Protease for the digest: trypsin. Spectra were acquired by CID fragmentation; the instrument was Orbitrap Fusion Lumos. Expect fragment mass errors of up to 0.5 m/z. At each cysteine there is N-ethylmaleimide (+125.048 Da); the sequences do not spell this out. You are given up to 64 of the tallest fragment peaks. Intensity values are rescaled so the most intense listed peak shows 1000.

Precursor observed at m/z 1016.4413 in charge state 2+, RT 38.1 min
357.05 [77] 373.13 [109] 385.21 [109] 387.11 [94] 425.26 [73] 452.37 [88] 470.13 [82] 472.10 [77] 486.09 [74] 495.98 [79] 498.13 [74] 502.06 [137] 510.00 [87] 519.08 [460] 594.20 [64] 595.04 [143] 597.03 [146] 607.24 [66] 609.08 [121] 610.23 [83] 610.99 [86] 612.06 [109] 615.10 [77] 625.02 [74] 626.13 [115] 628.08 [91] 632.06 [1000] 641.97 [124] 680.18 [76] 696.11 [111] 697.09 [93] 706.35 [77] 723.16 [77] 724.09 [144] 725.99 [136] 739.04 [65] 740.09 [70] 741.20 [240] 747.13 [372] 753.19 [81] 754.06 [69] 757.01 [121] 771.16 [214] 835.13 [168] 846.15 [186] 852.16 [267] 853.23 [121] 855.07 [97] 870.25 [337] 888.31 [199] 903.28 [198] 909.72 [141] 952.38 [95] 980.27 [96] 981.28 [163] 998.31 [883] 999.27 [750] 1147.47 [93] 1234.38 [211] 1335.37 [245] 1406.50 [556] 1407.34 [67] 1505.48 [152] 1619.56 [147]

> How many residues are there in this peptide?
Peptide length = 18 residues.

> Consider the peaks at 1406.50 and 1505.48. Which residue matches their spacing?
The residue mass of valine (V) is 99.07, which matches the gap of 98.98.

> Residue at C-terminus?
K, that is, lysine.

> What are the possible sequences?
  GQNLNVATSEYEEGDDYK: very high

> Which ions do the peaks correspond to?
425.26,y3
510.00,b5-NH3
597.03,y5
609.08,b6-NH3
626.13,b6
680.18,b7-NH3
753.19,y13(2+)
855.07,y7
1234.38,y10
1335.37,y11
1406.50,y12
1407.34,y12 isotope
1505.48,y13
1619.56,y14

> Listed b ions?
b6.

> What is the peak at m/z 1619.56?
Ion: y14. m/z: 1619.56. Corresponds to the last 14 residues (NVATSEYEEGDDYK), charge 1+.

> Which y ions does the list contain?
y3, y5, y7, y10, y11, y12, y13 and y14.